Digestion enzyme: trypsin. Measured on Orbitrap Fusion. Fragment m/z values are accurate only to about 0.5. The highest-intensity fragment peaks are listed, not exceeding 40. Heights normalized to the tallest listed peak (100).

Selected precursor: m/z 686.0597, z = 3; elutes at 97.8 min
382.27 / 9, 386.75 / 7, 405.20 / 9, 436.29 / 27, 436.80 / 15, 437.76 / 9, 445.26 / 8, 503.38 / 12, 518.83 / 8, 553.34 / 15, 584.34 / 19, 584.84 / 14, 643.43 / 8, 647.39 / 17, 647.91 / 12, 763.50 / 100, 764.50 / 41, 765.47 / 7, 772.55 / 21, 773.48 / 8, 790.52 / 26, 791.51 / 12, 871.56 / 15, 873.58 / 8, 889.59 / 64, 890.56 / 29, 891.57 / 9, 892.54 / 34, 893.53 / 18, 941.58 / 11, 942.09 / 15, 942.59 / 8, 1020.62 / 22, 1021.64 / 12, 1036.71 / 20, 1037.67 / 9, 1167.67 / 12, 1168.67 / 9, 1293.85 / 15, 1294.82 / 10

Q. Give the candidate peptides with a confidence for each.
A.
- (tmtpro)-VVWTVFQEPIQLHR | 0.99

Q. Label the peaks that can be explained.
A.
  382.27 y6²⁺
  445.26 b5²⁺
  503.38 b2
  518.83 y12³⁺ or b6²⁺
  553.34 y4
  584.34 y9²⁺
  647.39 b8²⁺
  763.50 y6
  764.50 y6 iso1
  772.55 b4-H2O
  773.48 b4-H2O iso1
  790.52 b4
  791.51 b4 iso1
  871.56 b5-H2O
  889.59 b5
  890.56 b5 iso1
  892.54 y7
  893.53 y7 iso1
  941.58 b13²⁺
  1020.62 y8
  1021.64 y8 iso1
  1036.71 b6
  1037.67 b6 iso1
  1167.67 y9
  1168.67 y9 iso1
  1293.85 b8
  1294.82 b8 iso1

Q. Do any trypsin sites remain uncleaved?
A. Missed sites: 0.